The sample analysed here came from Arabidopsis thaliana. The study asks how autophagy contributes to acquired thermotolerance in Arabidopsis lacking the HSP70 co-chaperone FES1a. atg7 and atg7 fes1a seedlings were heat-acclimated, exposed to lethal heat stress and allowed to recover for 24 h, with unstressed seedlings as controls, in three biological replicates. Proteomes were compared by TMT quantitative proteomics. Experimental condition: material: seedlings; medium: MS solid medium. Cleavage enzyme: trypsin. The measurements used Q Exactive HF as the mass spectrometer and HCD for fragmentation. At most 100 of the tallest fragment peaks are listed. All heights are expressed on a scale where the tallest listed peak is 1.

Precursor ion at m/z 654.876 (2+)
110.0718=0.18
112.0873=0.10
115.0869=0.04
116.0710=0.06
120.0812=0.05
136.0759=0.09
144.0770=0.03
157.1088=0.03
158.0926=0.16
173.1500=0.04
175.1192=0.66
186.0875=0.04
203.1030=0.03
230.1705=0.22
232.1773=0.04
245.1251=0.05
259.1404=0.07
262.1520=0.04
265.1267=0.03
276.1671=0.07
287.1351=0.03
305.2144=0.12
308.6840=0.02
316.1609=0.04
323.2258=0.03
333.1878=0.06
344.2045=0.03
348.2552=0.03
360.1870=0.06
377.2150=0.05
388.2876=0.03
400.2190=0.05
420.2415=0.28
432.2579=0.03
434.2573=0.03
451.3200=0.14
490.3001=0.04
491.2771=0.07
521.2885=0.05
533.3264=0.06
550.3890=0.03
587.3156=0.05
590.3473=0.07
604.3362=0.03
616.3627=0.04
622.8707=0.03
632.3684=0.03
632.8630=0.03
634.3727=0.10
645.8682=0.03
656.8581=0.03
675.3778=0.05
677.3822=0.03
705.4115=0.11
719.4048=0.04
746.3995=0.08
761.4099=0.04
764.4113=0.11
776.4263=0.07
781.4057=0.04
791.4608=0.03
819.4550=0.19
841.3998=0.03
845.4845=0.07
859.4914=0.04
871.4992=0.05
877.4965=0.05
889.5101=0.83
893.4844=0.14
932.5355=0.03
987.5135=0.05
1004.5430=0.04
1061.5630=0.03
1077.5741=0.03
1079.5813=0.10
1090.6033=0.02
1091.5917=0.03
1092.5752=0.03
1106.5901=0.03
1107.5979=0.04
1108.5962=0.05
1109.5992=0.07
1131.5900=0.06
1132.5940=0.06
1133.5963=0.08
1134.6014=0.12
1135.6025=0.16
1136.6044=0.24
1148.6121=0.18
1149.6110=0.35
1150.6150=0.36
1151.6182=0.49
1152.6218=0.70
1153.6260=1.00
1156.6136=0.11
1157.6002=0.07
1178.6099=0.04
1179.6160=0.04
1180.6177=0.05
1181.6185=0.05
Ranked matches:
1) (tmtpro)-DAVSSIVASR | 0.99
PTMs: a TMTpro tag on the N-terminus; Elemental formula: C49[13C]7H98N14[15N]2O19; Calculated mass: 1307.7370 Da; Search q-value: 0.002
Ions assigned:
mz,ion
112.0873,Imm-R-NH3
157.1088,y1-H2O
158.0926,y1-NH3
175.1192,y1
245.1251,y2-NH3
262.1520,y2
305.2144,tag ion
316.1609,y3-NH3
333.1878,y3
420.2415,b1
432.2579,y4
491.2771,b2
590.3473,b3
632.3684,y6
645.8682,parent-H2O²⁺
677.3822,b4
719.4048,y7
746.3995,b5-H2O
764.4113,b5
859.4914,b6-H2O
871.4992,y9-H2O
877.4965,b6
889.5101,y9
Probable second peptide in the scan: (tmtpro)-DLTANLTTR (2+, m/z 654.88): y2 276.1671, y3 377.2150, y4 490.3001, b2 533.3264, b3 634.3727, y6 675.3778, b4 705.4115, y7 776.4263, b5 819.4550, b6 932.5355